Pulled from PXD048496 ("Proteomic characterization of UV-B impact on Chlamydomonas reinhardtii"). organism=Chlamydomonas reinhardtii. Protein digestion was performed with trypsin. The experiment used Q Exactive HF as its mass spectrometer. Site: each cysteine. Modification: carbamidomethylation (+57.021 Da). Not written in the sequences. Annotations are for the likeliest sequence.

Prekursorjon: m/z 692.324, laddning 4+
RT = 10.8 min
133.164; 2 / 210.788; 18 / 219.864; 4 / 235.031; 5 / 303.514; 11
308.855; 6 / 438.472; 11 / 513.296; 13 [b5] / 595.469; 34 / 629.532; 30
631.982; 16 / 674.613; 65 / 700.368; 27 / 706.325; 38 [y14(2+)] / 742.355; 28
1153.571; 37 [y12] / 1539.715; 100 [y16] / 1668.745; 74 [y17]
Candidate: RGGNKEGAAEGAEGAEEGAAGEDGARPPR
Assignment confidence: 60%
Neutral mass: 2765.267 Da